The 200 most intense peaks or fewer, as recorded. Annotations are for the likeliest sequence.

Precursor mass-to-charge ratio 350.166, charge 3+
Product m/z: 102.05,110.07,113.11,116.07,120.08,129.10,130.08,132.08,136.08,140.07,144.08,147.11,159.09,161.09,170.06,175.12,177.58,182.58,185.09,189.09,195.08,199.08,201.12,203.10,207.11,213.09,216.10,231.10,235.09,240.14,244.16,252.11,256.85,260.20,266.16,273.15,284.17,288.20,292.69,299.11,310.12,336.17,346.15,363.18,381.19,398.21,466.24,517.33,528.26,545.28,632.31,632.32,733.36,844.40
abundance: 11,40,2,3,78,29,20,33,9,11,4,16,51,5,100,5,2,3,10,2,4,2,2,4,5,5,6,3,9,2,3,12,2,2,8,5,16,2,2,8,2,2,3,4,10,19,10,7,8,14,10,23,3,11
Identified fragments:
102.05 immonium E
110.07 immonium H
120.08 immonium F
129.10 y1-H2O
147.11 y1
159.09 immonium W
161.09 internal-TS-CO
189.09 internal-TS
203.10 internal-ET-CO
213.09 internal-ET-H2O
231.10 internal-ET
252.11 internal-NH
266.16 y2-H2O
273.15 y4++
284.17 y2
381.19 y3-NH3
398.21 y3
528.26 y4-NH3
545.28 y4
632.32 y5
733.36 y6
844.40 y7-H2O
Match: WETSFNHK
Probability: 0.99
PTMs: none; Formula: C48H65N13O14; Intensity explained: 56%; Bond coverage: 6 of 7; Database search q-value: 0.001; Measured neutral mass: 1047.476 Da; Order not fixed by the main ion series: W1-E2

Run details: Peptides were generated by digestion with trypsin.